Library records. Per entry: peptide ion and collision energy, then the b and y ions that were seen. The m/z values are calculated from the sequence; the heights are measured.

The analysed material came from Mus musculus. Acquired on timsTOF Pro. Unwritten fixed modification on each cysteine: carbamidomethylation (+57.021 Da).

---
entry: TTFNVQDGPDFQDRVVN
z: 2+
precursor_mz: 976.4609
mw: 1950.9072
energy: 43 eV
mzs: [464.214, 487.299, 563.282, 602.326, 691.341, 730.384, 806.368, 863.389, 877.453, 1089.532]
intensities: [55, 62, 79, 53, 9, 100, 42, 52, 59, 23]
ion: ["b4", "y4", "b5", "y5", "b6", "y6", "b7", "b8", "y7", "y9"]

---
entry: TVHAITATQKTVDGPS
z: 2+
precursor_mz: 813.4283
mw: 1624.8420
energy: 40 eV
mzs: [338.182, 409.219, 474.219, 522.303, 575.267, 623.351, 694.388, 703.362, 795.436, 831.421, 923.495, 932.468, 1003.505, 1051.589, 1104.553]
intensities: [47, 44, 55, 81, 100, 40, 51, 54, 32, 30, 27, 18, 41, 60, 26]
ion: ["b3", "b4", "y5", "b5", "y6", "b6", "b7", "y7", "b8", "y8", "b9", "y9", "y10", "b10", "y11"]

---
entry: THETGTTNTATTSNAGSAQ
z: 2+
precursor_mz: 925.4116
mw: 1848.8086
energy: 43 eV
mzs: [305.146, 362.167, 368.156, 433.204, 526.226, 547.247, 627.273, 634.279, 728.321, 735.327, 836.374, 842.364, 907.412, 943.412, 1008.459, 1014.449]
intensities: [76, 74, 40, 69, 45, 73, 69, 100, 65, 60, 11, 43, 43, 44, 29, 90]
ion: ["y3", "y4", "b3", "y5", "b5", "y6", "b6", "y7", "b7", "y8", "y9", "b8", "y10", "b9", "y11", "b10"]

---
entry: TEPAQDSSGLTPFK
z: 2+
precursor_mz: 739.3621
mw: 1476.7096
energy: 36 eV
mzs: [391.234, 399.187, 492.282, 527.246, 662.387, 816.337, 836.451, 873.358, 951.478, 1079.537, 1087.490]
intensities: [100, 27, 40, 68, 27, 41, 38, 67, 23, 51, 38]
ion: ["y3", "b4", "y4", "b5", "y6", "b8", "y8", "b9", "y9", "y10", "b11"]

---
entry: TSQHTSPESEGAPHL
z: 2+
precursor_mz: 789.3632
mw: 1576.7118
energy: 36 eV
mzs: [366.214, 437.251, 454.204, 494.272, 555.252, 642.284, 710.347, 739.337, 839.389, 868.380, 936.442, 955.412, 1023.474, 1084.454]
intensities: [94, 66, 76, 60, 60, 53, 100, 38, 10, 18, 91, 45, 60, 35]
ion: ["y3", "y4", "b4", "y5", "b5", "b6", "y7", "b7", "y8", "b8", "y9", "b9", "y10", "b10"]

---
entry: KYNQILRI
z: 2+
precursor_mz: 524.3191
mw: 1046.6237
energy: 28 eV
mzs: [401.287, 406.208, 514.371, 534.267, 642.430, 647.351, 756.473, 760.435, 919.536]
intensities: [71, 16, 26, 13, 37, 21, 100, 12, 84]
ion: ["y3", "b3", "y4", "b4", "y5", "b5", "y6", "b6", "y7"]

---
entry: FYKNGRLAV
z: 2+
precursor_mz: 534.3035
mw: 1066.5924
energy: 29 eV
mzs: [311.139, 439.234, 458.309, 515.330, 553.277, 610.298, 629.373, 757.468, 766.399, 879.484, 920.531]
intensities: [20, 14, 12, 35, 19, 18, 100, 91, 6, 13, 14]
ion: ["b2", "b3", "y4", "y5", "b4", "b5", "y6", "y7", "b6", "b7", "y8"]

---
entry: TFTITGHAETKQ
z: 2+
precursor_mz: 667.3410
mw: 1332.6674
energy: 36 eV
mzs: [350.171, 376.219, 463.255, 505.262, 564.303, 576.299, 621.324, 713.358, 758.383, 770.379, 829.420, 871.427, 958.463, 984.511, 1059.510, 1085.559]
intensities: [76, 39, 88, 29, 8, 71, 44, 49, 44, 68, 7, 100, 50, 43, 35, 53]
ion: ["b3", "y3", "b4", "y4", "b5", "y5", "b6", "y6", "b7", "y7", "b8", "y8", "b9", "y9", "b10", "y10"]

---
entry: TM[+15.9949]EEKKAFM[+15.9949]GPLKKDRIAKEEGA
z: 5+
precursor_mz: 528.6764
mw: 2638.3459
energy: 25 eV
mzs: [378.133, 382.186, 437.243, 491.239, 494.757, 507.176, 558.804, 593.268, 604.294, 622.852, 635.271, 641.794, 679.394, 698.336, 717.378, 727.920, 756.431, 763.365, 834.403, 1018.537]
intensities: [59, 91, 43, 45, 61, 47, 53, 54, 38, 61, 10, 59, 84, 55, 100, 59, 53, 47, 42, 25]
ion: ["b3", "b6^2", "y8^2", "b8^2", "y9^2", "b4", "y10^2", "b10^2", "y6", "y11^2", "b5", "b11^2", "y12^2", "b12^2", "y7", "y13^2", "y14^2", "b6", "b7", "b17^2"]

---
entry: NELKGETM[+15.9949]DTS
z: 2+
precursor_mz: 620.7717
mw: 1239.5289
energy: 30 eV
mzs: [322.124, 357.177, 469.160, 570.208, 671.336, 756.272, 772.384, 884.367, 919.419, 997.451, 1034.446]
intensities: [29, 42, 35, 9, 23, 23, 39, 100, 24, 36, 47]
ion: ["y3", "b3", "y4", "y5", "b6", "y7", "b7", "y8", "b8", "y9", "b9"]

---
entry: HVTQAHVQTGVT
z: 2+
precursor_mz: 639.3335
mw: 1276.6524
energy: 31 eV
mzs: [338.182, 377.203, 466.241, 505.262, 537.278, 604.330, 674.337, 741.389, 773.405, 812.426, 901.464, 940.485, 1002.512, 1041.532, 1059.533]
intensities: [73, 23, 29, 44, 100, 41, 53, 16, 48, 62, 43, 32, 15, 61, 34]
ion: ["b3", "y4", "b4", "y5", "b5", "y6", "b6", "y7", "b7", "y8", "b8", "y9", "b9", "y10", "b10"]

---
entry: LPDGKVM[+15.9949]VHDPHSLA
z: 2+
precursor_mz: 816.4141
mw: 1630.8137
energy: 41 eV
mzs: [326.171, 383.193, 427.230, 511.287, 524.283, 610.356, 639.310, 757.391, 776.369, 856.460, 875.437, 993.519, 1022.472]
intensities: [52, 41, 46, 30, 100, 53, 32, 13, 28, 18, 38, 13, 26]
ion: ["b3", "b4", "y4", "b5", "y5", "b6", "y6", "b7", "y7", "b8", "y8", "b9", "y9"]

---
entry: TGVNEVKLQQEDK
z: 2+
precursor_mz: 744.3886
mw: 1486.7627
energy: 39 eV
mzs: [372.188, 501.230, 519.241, 600.299, 647.299, 728.394, 760.384, 841.478, 888.479, 987.547, 1097.595]
intensities: [31, 100, 26, 56, 35, 40, 38, 44, 27, 72, 17]
ion: ["b4", "b5", "y4", "b6", "y5", "b7", "y6", "b8", "y7", "y8", "b10"]

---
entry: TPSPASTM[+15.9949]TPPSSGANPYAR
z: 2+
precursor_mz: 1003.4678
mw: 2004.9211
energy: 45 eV
mzs: [409.219, 454.230, 506.272, 541.262, 642.309, 691.352, 748.374, 789.345, 835.406, 890.392, 922.438, 987.445, 1019.490]
intensities: [27, 67, 51, 100, 64, 14, 86, 23, 50, 70, 49, 14, 56]
ion: ["y3", "b5", "y4", "b6", "b7", "y6", "y7", "b8", "y8", "b9", "y9", "b10", "y10"]